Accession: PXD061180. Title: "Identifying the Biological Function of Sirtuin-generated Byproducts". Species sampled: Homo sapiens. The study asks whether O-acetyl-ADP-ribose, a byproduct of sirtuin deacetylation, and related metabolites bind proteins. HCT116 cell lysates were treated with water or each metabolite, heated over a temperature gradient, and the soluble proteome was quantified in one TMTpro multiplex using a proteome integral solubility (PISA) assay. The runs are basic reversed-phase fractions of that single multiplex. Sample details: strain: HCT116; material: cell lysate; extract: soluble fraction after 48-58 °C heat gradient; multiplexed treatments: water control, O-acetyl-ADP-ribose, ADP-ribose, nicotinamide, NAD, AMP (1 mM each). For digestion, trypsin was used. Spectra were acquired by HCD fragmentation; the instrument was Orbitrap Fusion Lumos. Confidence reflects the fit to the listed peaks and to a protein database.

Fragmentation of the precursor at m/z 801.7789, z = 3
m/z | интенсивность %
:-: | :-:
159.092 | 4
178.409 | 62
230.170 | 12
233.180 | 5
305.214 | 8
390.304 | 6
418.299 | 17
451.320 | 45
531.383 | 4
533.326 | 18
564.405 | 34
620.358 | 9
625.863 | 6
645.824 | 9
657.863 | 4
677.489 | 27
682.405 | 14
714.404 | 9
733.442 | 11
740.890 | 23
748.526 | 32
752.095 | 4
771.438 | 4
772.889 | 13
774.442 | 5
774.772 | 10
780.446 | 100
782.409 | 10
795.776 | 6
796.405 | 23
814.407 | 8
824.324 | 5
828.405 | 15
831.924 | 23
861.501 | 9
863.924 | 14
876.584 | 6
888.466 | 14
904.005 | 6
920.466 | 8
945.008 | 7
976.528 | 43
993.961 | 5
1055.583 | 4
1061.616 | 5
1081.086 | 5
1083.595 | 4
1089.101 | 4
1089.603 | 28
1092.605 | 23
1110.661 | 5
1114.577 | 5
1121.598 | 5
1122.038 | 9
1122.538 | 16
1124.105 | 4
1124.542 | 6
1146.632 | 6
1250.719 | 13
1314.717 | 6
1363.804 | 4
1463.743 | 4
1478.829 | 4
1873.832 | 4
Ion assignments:
ion	m/z
y1+	451.320
y2+	564.405
y3+	677.489
y4+	748.526
y5+	876.584
y7+	1110.661
y9+	1314.717
y9++	657.863
y10++	714.404
b1+	418.299
b2+	533.326
b3+	620.358
b4+	733.442
b5+	861.501
b6+	976.528
b7+	1089.603
b8+	1146.632
b12++	828.405
b13++	863.924
b14++	920.466
y9-CH4SO+	1250.719
y9-CH4SO++	625.863
y10-CH4SO+	1363.804
y10-CH4SO++	682.405
y11-CH4SO+	1478.829
b11-CH4SO+	1463.743
a1+	390.304
a7+	1061.616
parent-CH4SO+++	780.446
parent-H2O+++	795.776
cleaved tag	305.214
ID: [+304.2071]-LDSLQDIGM[+15.9949]D[-18.0106]HQALLK[+304.2071] (confidence 90%)
Elemental formula: C93[13C]14H177N23[15N]4O32S
Theoretical neutral mass: 2402.3125 Da
Precursor error: +1.0 ppm
Explained intensity: 60%
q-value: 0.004